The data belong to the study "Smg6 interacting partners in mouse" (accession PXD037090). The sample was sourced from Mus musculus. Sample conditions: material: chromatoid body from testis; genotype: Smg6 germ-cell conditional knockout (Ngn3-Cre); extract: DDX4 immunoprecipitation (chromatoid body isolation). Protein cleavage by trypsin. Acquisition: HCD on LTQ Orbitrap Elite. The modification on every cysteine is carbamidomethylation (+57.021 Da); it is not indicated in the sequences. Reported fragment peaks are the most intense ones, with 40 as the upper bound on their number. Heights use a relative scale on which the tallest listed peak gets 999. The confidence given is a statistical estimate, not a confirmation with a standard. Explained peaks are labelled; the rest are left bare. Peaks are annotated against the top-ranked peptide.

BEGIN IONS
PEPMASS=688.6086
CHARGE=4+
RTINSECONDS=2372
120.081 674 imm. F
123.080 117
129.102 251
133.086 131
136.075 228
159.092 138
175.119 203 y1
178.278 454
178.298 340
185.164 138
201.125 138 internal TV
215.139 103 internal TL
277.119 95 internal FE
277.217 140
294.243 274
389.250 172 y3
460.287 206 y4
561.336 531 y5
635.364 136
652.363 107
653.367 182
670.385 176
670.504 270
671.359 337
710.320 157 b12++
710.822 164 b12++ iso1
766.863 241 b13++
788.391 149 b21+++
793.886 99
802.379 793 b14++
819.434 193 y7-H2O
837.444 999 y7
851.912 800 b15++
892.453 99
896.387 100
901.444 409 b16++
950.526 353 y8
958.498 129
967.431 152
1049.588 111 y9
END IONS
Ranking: {"IKEDEDDKTVMDLAVVLFETATLR": 0.90}
Modified residues: none; Calculated monoisotopic mass: 2750.4048 Da; Mass error: +0.2 ppm; Share of listed intensity explained: 62%; Cleavages seen: 10 of 23; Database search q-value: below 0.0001; Observed mass: 2750.405 Da